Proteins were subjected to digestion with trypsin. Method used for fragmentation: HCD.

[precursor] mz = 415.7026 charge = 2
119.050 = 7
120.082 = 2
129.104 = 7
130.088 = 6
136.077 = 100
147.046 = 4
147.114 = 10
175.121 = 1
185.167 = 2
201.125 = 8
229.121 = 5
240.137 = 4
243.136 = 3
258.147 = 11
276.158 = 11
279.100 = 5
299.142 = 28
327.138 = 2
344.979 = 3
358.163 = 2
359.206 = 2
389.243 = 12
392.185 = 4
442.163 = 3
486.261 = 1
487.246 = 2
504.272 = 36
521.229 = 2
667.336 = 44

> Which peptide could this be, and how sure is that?
* YYN[Deamidated]LEK (99%)

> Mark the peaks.
| m/z | ion |
|---|---|
| 129.10 | y1-H2O |
| 130.09 | y1-NH3 |
| 136.08 | immonium Y |
| 147.11 | y1 |
| 201.13 | N[Deamidated]L-CO internal |
| 229.12 | N[Deamidated]L internal |
| 243.14 | LE internal |
| 258.15 | y2-H2O |
| 276.16 | y2 |
| 279.10 | YN[Deamidated] internal |
| 299.14 | a2 |
| 327.14 | b2 |
| 358.16 | N[Deamidated]LE internal |
| 389.24 | y3 |
| 392.19 | YN[Deamidated]L internal |
| 442.16 | b3 |
| 486.26 | y4-H2O |
| 487.25 | y4-NH3 |
| 504.27 | y4 |
| 521.23 | YN[Deamidated]LE internal |
| 667.34 | y5 |